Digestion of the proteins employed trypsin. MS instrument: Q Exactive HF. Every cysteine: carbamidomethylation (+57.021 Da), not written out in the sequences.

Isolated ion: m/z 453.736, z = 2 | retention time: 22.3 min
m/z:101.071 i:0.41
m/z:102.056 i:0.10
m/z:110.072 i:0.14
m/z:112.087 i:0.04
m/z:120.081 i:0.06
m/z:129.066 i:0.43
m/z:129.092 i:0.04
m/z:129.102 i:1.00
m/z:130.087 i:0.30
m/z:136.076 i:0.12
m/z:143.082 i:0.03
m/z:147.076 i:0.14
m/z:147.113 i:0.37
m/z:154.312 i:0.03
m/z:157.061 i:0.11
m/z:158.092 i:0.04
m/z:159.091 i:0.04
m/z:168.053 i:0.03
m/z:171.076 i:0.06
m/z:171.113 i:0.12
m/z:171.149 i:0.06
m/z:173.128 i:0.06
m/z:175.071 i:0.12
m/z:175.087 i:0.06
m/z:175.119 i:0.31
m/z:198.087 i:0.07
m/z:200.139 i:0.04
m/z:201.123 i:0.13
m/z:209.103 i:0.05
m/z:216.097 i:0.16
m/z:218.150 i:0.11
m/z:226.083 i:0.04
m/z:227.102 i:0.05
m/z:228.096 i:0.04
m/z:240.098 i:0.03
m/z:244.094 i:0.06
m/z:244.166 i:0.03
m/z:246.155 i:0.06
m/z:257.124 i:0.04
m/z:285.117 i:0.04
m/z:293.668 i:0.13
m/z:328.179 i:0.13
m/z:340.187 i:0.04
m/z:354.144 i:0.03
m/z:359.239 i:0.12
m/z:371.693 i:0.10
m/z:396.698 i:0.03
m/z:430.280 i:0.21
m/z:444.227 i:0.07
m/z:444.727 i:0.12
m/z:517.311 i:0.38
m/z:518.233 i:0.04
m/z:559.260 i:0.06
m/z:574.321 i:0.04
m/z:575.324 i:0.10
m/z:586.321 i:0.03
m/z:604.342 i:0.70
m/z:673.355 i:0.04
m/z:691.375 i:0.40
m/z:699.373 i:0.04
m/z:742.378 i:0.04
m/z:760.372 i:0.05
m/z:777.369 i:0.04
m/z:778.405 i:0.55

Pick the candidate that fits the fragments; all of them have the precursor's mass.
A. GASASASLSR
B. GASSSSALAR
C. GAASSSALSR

B, namely GASSSSALAR. b and y ions matched to peaks: 5 for A, 10 for B and 3 for C.

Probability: 99%
Peak assignments: 175.119 is y1+; 246.155 is y2+; 359.239 is y3+; 430.280 is y4+; 517.311 is y5+; 604.342 is y6+; 691.375 is y7+; 778.405 is y8+; 129.066 is b2+; 216.097 is b3+; 158.092 is y1-NH3+; 293.668 is y6-H2O++; 198.087 is b3-H2O+; 285.117 is b4-H2O+; 101.071 is a2+; 444.727 is p-H2O++; 147.076 is internal SS-CO; 157.061 is internal SS-H2O; 175.071 is internal SS; 112.087 is immonium R-NH3